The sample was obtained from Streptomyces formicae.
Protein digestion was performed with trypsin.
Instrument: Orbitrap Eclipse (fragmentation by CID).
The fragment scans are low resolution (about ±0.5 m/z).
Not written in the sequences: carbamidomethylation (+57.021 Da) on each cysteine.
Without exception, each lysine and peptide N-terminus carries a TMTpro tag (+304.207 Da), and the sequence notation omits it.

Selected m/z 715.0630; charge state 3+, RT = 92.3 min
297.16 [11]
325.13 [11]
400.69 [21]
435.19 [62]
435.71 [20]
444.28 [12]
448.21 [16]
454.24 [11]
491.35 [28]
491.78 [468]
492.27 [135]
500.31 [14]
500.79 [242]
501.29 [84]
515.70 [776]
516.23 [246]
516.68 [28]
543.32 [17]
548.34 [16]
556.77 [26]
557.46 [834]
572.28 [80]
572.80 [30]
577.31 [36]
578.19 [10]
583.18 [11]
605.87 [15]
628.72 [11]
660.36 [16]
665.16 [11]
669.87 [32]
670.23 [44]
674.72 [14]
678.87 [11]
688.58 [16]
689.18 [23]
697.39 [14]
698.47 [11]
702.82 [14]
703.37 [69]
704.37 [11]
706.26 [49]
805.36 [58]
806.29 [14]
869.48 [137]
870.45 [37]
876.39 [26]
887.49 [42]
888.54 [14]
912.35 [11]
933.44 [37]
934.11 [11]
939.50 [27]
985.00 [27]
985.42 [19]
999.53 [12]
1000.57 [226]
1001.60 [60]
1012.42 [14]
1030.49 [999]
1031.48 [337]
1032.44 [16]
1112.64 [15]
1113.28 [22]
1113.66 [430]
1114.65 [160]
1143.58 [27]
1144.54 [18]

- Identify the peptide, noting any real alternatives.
  LVADPSLIPGAVEECLR
Conf.: almost certain, 99%

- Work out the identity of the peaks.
  y4 = 577.31; y5 +E = 706.26; y6 +V = 805.36; y7 +A = 876.39; y8 +G = 933.44; y9 +P = 1030.49; y9^2 = 515.70; y10 +I = 1143.58; y10^2 = 572.28; b4 = 703.37; b6 +PS = 887.49; b7 +L = 1000.57; b7^2 = 500.79; b8 +I = 1113.66; b8^2 = 557.46; b11^2 +PGA = 669.87; b16^2 = 985.00; y5-NH3 = 689.18; b6-H2O = 869.48; y4 13C = 578.19; b4 13C = 704.37; y6 13C = 806.29; b6-H2O 13C = 870.45; b6 13C = 888.54; b7 13C = 1001.60; y9 13C = 1031.48; b8 13C = 1114.65; y10 13C = 1144.54

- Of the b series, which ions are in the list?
  b4, b6, b7, b8, b11 and b16.

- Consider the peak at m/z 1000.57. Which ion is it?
  m/z: 1000.57 | Ion: b7 | Description: the first 7 residues (LVADPSL), charge 1+

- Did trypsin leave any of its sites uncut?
  There are none.